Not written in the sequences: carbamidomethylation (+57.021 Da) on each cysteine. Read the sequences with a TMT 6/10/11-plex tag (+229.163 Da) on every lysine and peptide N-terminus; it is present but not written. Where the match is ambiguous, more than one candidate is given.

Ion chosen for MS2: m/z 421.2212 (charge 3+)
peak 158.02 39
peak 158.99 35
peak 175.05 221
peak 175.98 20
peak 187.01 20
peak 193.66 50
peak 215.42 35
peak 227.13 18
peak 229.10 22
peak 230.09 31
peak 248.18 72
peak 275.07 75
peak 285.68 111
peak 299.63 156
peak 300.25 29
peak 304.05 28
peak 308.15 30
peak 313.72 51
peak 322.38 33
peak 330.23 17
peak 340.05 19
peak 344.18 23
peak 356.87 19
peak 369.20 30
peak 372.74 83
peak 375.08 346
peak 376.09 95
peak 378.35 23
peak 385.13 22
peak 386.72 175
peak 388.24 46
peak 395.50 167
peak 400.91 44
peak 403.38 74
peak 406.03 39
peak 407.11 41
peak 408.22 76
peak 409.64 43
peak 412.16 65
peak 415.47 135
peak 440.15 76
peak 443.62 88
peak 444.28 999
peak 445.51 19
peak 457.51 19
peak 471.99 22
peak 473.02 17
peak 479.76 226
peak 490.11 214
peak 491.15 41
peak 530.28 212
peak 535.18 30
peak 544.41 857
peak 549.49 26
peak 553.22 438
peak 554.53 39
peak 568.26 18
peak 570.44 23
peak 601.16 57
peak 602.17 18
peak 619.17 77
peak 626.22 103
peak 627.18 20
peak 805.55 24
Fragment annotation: y1 +R = 175.05; y2 +E = 304.05; y3 +A = 375.08; y4 +D = 490.11; y5 +E = 619.17; b2++ +RA = 229.10; b4++ +WE = 386.72; b5++ +D = 444.28; b6++ +A = 479.76; b7++ +E = 544.41; y1-NH3 = 158.02; y5-H2O = 601.16; b3-NH3 = 626.22; prec-H2O+++ = 415.47; y3 isotope = 376.09; y4 isotope = 491.15; y5-H2O isotope = 602.17; b3-NH3 isotope = 627.18
Peptide matches:
  RAWEDAER, 99%
Theoretical neutral mass: 1260.6414 Da
Matched intensity: 58%
Bonds covered: 6 of 7
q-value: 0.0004
From protein: Neurocan core protein (Ncan, P55066)
Organism: Mus musculus
Observed mass: 1260.642 Da

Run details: Species in the dataset: Homo sapiens and Mus musculus. Sample details: material: hippocampus; tmt channels: Ubqln2 knockout and wild type littermates mixed; method: TMT10-plex SPS-MS3, Orbitrap Fusion; fraction: 9. Enzyme used for proteolysis: trypsin. The experiment used CID for fragmentation. Expect fragment mass errors of up to 0.5 m/z.